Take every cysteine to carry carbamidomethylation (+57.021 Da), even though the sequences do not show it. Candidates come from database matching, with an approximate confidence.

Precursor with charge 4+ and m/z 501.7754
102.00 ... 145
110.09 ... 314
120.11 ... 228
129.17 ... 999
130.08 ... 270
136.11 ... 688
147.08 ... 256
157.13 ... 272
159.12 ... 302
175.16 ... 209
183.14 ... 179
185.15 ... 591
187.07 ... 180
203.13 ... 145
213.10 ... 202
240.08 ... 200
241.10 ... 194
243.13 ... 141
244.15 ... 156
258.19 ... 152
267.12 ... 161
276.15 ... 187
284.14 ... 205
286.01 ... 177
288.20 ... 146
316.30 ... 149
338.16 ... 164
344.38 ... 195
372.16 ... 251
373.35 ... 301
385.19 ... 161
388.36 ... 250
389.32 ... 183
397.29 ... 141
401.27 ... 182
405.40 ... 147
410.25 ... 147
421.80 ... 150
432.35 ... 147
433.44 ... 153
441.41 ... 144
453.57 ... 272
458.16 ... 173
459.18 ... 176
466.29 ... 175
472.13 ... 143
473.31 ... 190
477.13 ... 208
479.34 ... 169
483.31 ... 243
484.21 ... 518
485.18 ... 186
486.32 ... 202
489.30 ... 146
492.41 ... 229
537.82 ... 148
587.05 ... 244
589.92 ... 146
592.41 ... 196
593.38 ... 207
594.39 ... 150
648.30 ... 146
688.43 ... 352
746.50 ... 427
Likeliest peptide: VIPSPFKYADVVTTTTHK (confident)
Mods: none
Monoisotopic mass: 2003.0728 Da
Error: -0.1 ppm
Share of listed intensity explained: 30%
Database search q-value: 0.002
Species: Mus musculus
Interpreted peaks: 129.17 -> y1-18, 136.11 -> Y immonium, 185.15 -> a2, 688.43 -> y6, 110.09 -> H immonium, 147.08 -> y1, 120.11 -> F immonium, 284.14 -> y2, 213.10 -> b2, 486.32 -> y4, 385.19 -> y3, 397.29 -> b4

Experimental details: Sample: Mus musculus. For digestion, trypsin was used. Fragments were measured at unit resolution, so match them within 0.5 m/z.